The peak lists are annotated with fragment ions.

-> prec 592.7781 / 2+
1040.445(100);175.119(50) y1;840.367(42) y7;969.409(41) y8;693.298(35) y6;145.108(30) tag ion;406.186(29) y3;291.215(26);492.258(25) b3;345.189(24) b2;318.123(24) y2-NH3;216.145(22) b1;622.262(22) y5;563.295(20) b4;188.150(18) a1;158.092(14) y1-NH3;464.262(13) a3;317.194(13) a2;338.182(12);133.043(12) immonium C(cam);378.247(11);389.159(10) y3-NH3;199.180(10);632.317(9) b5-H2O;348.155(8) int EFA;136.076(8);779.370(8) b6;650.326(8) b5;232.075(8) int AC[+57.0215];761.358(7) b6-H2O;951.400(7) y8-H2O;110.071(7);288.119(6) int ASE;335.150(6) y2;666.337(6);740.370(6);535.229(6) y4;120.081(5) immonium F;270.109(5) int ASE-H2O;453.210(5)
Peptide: [+144.1021]-AEFASEAC[+57.0215]R (secure)
Modified residues: an iTRAQ 4-plex tag on the N-terminus and carbamidomethylation on C8
Chemical formula: C46[13C]3H77N14[15N]O17S
Share of listed intensity explained: 73%
Cleavages seen: 8 of 8
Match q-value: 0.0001
Measured neutral mass: 1183.542 Da
Order taken from the database: none

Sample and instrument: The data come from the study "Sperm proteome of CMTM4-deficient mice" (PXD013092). Organism(s): Mus musculus. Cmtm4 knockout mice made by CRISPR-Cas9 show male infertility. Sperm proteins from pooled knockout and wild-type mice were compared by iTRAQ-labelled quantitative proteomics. Conditions of this sample: material: sperm; itraq mix: Cmtm4 knockout and wild type. The sample was digested using trypsin. Instrument for these spectra: Q Exactive.